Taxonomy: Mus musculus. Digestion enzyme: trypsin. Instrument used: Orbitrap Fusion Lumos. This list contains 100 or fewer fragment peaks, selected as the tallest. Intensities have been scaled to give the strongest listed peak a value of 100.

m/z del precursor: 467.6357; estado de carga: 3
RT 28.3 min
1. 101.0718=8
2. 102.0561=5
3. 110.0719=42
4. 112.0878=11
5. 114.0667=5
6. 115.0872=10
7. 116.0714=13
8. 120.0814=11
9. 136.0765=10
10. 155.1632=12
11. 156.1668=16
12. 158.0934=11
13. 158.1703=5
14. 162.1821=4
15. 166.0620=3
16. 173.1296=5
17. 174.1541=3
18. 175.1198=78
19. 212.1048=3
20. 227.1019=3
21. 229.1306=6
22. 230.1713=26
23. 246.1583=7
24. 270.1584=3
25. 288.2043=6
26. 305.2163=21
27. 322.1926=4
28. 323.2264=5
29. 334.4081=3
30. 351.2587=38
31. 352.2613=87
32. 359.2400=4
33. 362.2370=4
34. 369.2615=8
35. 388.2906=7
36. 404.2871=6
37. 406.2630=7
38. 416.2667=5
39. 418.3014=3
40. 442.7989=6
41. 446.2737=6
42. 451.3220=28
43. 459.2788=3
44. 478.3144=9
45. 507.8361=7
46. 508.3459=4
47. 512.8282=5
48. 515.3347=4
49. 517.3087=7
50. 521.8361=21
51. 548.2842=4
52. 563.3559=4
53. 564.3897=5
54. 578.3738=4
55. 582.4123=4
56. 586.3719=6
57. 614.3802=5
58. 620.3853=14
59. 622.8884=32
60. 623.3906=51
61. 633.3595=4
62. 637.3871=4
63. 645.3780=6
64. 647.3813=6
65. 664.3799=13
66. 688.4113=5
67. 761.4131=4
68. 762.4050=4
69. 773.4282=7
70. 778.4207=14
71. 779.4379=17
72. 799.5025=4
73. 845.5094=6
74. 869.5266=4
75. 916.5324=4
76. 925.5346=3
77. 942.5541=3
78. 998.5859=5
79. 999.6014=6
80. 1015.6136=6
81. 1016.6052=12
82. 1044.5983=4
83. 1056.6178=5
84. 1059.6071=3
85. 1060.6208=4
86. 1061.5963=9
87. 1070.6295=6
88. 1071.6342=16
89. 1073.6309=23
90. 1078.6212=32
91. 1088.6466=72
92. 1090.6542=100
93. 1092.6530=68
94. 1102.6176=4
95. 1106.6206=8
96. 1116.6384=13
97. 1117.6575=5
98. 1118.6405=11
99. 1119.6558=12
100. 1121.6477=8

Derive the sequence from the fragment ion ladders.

A neutral mass of 1399.885 Da follows from the precursor at m/z 467.6357 with charge 3+.

y series, C-terminal residue first, counted from water plus a proton (19.018):
y1 175.1198: +156.1020 = R
y2 246.1583: +71.0385 = A
y3 359.2400: +113.0817 = L/I
y4 446.2737: +87.0337 = S
y5 517.3087: +71.0350 = A
y6 664.3799: +147.0712 = F
The whole peptide (MH+) lies 736.51 above the last y ion, matching K(+304.21) with the terminal +304.21

Peptide: (tmtpro)-K(tmtpro)FASIAR | calculated mass: 1399.880 Da. The masses do not tell L from I, so that choice is not read from the ladders.

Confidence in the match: 99%
Fragment assignments: y1 at 175.1198, whole tag at 305.2163, b4 2+ at 521.8361, y6 at 664.3799, Imm-F at 120.0814, Imm-R-NH3 at 112.0878, y1-NH3 at 158.0934, b3 2+ at 478.3144, b1 2+ at 369.2615, y2 at 246.1583, y5 at 517.3087, b2 2+ at 442.7989, y2-NH3 at 229.1306, y4 at 446.2737, b4-H2O 2+ at 512.8282, b5 2+ at 578.3738, y3 at 359.2400